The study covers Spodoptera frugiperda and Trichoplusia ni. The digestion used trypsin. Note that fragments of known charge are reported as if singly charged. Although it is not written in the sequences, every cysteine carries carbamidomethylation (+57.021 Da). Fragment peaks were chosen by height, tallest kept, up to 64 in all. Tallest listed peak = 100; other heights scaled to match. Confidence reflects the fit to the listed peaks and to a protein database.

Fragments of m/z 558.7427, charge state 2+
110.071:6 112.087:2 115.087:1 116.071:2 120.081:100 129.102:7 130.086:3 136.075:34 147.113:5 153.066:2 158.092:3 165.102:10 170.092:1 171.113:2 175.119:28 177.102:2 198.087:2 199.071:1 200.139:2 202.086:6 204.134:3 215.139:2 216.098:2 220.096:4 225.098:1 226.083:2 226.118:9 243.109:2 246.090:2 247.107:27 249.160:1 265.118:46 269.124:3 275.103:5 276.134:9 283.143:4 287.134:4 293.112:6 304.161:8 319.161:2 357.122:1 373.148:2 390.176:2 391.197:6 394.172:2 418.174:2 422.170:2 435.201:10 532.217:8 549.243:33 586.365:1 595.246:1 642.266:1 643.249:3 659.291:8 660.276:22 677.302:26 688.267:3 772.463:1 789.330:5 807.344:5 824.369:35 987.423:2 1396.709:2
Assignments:
y1: 175.119
y2: 304.161
y3: 435.201
y4: 549.243
y5: 677.302
y6: 824.369
b2: 293.112
y1-NH3: 158.092
y2-NH3: 287.134
y3-NH3: 418.174
y4-NH3: 532.217
y5-H2O: 659.291
y5-NH3: 660.276
y6-NH3: 807.344
b2-H2O: 275.103
b3-H2O: 422.170
a2: 265.118
int QN: 243.109
int NM: 246.090
int FQ: 276.134
int FQN: 390.176
immonium R-NH3: 112.087
immonium F: 120.081
immonium Y: 136.075
Likeliest peptide: EYFQNMER (prob. 0.99)
Molecular formula: C48H69N13O16S; Theoretical neutral mass: 1115.4706 Da; Share of listed intensity explained: 74%; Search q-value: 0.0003; Species: Spodoptera frugiperda; Precursor neutral mass: 1115.471 Da; Order not shown by the fragments: E1-Y2